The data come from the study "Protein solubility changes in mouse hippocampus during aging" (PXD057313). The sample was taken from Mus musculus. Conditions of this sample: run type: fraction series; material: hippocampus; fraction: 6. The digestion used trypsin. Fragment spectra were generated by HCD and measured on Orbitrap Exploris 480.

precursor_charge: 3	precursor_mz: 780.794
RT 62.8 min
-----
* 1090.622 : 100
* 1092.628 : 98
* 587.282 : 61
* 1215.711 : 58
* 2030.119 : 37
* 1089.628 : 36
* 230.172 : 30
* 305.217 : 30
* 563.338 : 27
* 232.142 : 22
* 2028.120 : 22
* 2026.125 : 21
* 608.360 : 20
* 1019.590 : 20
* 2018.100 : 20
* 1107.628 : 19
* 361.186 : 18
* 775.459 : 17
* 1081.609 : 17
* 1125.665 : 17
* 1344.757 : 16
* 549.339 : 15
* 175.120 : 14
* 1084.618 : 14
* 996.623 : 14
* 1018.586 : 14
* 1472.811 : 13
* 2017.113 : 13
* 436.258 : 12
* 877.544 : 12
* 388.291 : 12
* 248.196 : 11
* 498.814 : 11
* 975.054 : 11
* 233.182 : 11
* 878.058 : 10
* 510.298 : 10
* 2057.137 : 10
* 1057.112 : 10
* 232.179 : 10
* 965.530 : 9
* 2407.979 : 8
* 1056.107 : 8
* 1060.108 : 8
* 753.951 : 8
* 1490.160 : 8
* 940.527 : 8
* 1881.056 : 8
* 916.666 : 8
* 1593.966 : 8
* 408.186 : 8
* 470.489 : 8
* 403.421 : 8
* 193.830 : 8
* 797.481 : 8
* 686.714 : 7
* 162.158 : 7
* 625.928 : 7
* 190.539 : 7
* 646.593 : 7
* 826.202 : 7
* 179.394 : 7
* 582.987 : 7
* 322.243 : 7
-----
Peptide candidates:
- (+304.21)-MK(+304.21)QEPVK(+304.21)PEEGR: 0.99
Mods: a TMTpro tag on the N-terminus, a TMTpro tag on K2 and a TMTpro tag on K7
Molecular formula: C84[13C]21H177N21[15N]6O29S
Monoisotopic mass: 2339.3453 Da
Cleavages seen: 9 of 11
From protein: Transforming protein RhoA (Rhoa, Q9QUI0)
Location: 134-145
Protein's organism: Mus musculus
Order taken from the database: P5-V6, P8-E9
Fragment assignments: y1 = 175.12; y2 = 232.14; y3 = 361.19; y5 = 587.28; y6 = 1019.59; y6++ = 510.30; y8 = 1215.71; y8++ = 608.36; y9 = 1344.76; y10 = 1472.81; b1 = 436.26; b3 = 996.62; b3++ = 498.81; b4 = 1125.67; b4++ = 563.34; b7++ = 877.54; cleaved tag = 305.22